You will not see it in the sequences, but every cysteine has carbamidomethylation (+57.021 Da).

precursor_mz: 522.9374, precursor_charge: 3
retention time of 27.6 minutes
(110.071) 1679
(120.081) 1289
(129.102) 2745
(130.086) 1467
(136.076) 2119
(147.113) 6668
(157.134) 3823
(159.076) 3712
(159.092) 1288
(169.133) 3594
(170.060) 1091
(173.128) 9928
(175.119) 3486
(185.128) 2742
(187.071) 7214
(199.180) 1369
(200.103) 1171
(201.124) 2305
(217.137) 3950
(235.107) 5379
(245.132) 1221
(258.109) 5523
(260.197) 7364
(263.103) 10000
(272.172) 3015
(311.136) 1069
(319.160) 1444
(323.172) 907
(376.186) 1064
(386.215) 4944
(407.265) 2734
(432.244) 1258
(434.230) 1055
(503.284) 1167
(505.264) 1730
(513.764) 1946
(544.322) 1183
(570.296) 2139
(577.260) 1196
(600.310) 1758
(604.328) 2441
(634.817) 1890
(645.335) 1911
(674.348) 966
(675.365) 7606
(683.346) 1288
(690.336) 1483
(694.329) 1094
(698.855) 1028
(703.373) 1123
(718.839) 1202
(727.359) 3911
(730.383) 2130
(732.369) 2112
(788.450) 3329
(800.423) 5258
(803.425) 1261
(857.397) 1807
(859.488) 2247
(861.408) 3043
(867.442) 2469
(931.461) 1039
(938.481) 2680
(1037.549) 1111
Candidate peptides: {"LGQELCGMLHRPR": 0.90}
Modified residues: only the fixed ones
Chemical formula: C65H111N23O18S2
Calculated mass: 1565.7919 Da
Share of listed intensity explained: 13%
Backbone bonds with an ion: 7 of 12
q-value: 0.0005
Neutral mass: 1565.790 Da
Fragment ions: y12 2+ at 727.359; y1 at 175.119; y2 at 272.172; y9 2+ at 570.296; y8 2+ at 513.764; y10 2+ at 634.817; Imm-H at 110.071; y11-NH3 2+ at 690.336; y12-NH3 2+ at 718.839; y11 2+ at 698.855
Further peaks fit a co-eluting peptide: IMSIVDPNR (2+), giving b2 at 245.132; y3 at 386.215; y5 at 600.310; y7 at 800.423; y8 at 931.461

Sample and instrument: The sample derives from Bos taurus. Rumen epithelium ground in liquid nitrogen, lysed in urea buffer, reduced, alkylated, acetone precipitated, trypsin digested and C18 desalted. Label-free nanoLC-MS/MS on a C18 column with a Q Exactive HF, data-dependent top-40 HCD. Recorded for this sample: strain: Holstein; material: rumen epithelium. Cleavage enzyme: trypsin. Acquisition details: instrument Q Exactive HF, fragmentation HCD.